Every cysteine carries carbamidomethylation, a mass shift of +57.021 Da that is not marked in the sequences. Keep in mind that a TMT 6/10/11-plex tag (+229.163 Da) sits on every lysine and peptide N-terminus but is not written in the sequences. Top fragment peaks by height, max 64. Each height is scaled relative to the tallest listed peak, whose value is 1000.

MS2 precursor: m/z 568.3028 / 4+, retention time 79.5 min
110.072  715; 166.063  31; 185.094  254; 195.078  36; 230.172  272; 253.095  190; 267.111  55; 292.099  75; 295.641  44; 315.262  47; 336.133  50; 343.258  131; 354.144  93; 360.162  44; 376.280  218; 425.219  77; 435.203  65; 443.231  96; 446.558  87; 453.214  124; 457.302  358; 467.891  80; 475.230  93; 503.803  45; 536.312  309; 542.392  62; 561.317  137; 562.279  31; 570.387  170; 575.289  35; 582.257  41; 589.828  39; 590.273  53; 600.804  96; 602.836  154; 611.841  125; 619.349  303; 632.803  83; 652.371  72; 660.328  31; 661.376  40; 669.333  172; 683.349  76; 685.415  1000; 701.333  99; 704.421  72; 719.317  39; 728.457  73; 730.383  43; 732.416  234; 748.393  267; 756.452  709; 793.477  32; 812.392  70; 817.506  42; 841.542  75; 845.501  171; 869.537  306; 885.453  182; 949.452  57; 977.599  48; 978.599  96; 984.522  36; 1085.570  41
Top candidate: LNLDAIHDTVHEM[Oxidation]CK [0.99]
Molecular formula: C91[13C]8H162N24[15N]2O30S2 | Calculated mass: 2269.1601 Da | Precursor error: +9.7 ppm | Explained intensity: 81% | Bonds covered: 14 of 14 | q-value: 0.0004 | Residues the ladder does not order: none
Explained peaks:
110.072  715 "immonium H"; 166.063  31 "?"; 185.094  254 "?"; 195.078  36 "?"; 230.172  272 "intact tag"; 253.095  190 "HD internal"; 267.111  55 "HE internal"; 292.099  75 "?"; 295.641  44 "?"; 315.262  47 "a1"; 336.133  50 "HDT-H2O internal"; 343.258  131 "b1"; 354.144  93 "HDT internal"; 360.162  44 "?"; 376.280  218 "y1"; 425.219  77 "?"; 435.203  65 "?"; 443.231  96 "y5-CH4SO²⁺"; 446.558  87 "?"; 453.214  124 "HDTV internal"; 457.302  358 "b2"; 467.891  80 "y9³⁺"; 475.230  93 "y5²⁺"; 503.803  45 "b7²⁺"; 536.312  309 "y2"; 542.392  62 "a3"; 561.317  137 "b8²⁺"; 562.279  31 "?"; 570.387  170 "b3"; 575.289  35 "y7²⁺"; 582.257  41 "?"; 589.828  39 "?"; 590.273  53 "?"; 600.804  96 "y8-CH4SO²⁺"; 602.836  154 "b9-H2O²⁺"; 611.841  125 "b9²⁺"; 619.349  303 "y3-CH4SO"; 632.803  83 "y8²⁺"; 652.371  72 "b10-H2O²⁺"; 660.328  31 "?"; 661.376  40 "b10²⁺"; 669.333  172 "y9-CH4SO²⁺"; 683.349  76 "y3"; 685.415  1000 "b4"; 701.333  99 "y9²⁺"; 704.421  72 "?"; 719.317  39 "?"; 728.457  73 "a5"; 730.383  43 "?"; 732.416  234 "?"; 748.393  267 "y4-CH4SO"; 756.452  709 "b5"; 793.477  32 "?"; 812.392  70 "y4"; 817.506  42 "?"; 841.542  75 "a6"; 845.501  171 "?"; 869.537  306 "b6"; 885.453  182 "y5-CH4SO"; 949.452  57 "y5"; 977.599  48 "?"; 978.599  96 "?"; 984.522  36 "y6-CH4SO"; 1085.570  41 "y7-CH4SO"

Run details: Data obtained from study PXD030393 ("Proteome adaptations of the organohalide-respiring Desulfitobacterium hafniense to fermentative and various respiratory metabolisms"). The sample originates from Desulfitobacterium hafniense DCB-2. Conditions of this sample: strain: DCB-2; material: cells; extract: OFF-Gel peptide fraction; fraction: 04. The digest was prepared with trypsin. Instrument = Orbitrap Fusion Lumos; fragmentation = HCD.